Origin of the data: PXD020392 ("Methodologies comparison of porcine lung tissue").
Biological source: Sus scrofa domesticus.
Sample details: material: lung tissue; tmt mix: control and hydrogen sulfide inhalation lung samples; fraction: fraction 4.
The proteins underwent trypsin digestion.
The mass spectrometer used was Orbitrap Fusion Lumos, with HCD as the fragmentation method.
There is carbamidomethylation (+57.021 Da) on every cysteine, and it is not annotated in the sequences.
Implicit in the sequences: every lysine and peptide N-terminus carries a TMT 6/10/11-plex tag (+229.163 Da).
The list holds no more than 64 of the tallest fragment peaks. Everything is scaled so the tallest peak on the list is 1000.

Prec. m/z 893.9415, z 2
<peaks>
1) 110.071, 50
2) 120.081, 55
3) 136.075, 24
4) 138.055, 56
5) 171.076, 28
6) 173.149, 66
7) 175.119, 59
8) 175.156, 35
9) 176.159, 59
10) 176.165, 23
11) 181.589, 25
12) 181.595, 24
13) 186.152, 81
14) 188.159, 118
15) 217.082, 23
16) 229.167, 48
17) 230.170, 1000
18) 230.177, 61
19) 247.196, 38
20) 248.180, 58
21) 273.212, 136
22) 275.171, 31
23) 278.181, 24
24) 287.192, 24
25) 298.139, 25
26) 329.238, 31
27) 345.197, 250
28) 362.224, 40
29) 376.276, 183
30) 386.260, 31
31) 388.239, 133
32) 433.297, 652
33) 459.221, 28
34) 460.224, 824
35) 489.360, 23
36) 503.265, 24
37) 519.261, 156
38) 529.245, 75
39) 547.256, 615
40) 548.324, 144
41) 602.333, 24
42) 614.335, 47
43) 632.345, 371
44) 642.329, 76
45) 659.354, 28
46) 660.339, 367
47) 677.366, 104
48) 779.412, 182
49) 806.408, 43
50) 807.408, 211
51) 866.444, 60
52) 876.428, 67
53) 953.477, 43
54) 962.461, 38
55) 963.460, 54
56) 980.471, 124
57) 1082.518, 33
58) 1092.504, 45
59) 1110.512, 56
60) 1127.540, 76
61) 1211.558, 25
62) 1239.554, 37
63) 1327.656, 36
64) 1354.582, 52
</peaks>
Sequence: DDSLFSSEEDGK, 99%
Calculated mass: 1785.8674 Da
Precursor error: +0.6 ppm
Bonds covered: 10 of 11
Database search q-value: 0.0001
Neutral mass: 1785.868 Da
Peaks accounted for: whole tag at 230.170 | b2 at 460.224 | y2 at 433.297 | b3 at 547.256 | a4 at 632.345 | b4 at 660.339 | b1 at 345.197 | b5 at 807.408 | y1 at 376.276 | a5 at 779.412 | a3 at 519.261 | y3 at 548.324 | y7 at 980.471 | y4 at 677.366 | y8 at 1127.540 | b4-H2O at 642.329 | b3-H2O at 529.245 | b6-H2O at 876.428 | b8 at 1110.512 | imm. F at 120.081 | b7-H2O at 963.460 | b10 at 1354.582 | b8-H2O at 1092.504 | y5 at 806.408 | y7-H2O at 962.461 | b9 at 1239.554 | y10 at 1327.656 | a8 at 1082.518 | y4-H2O at 659.354 | a9 at 1211.558 | SE internal at 217.082